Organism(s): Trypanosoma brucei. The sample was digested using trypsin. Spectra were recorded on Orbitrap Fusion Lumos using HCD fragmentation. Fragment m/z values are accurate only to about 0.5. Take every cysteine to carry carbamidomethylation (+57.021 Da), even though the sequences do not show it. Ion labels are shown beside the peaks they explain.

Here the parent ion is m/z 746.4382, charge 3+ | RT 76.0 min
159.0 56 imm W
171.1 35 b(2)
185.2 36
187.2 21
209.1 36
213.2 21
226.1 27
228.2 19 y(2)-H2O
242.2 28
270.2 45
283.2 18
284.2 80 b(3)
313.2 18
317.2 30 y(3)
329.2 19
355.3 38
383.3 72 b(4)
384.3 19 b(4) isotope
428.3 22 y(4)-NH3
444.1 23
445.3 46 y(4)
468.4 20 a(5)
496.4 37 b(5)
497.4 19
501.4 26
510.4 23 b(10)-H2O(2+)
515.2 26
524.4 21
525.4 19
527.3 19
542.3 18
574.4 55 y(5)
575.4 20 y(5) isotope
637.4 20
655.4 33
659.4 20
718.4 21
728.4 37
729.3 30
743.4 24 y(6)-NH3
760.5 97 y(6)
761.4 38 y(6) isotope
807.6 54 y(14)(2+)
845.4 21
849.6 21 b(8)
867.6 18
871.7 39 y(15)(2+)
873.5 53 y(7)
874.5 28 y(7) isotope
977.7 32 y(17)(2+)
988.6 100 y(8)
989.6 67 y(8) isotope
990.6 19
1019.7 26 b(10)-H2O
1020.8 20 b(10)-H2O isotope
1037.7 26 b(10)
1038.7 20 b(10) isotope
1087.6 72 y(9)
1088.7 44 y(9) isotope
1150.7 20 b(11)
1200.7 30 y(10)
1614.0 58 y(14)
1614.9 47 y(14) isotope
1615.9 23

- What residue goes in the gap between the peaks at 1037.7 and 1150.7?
  That is a gap of 113.0, so it matches leucine or isoleucine (L/I) (residue mass 113.1).

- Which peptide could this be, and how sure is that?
    LGIVIKPQSTLVDLWEQAVK (prob. 0.99)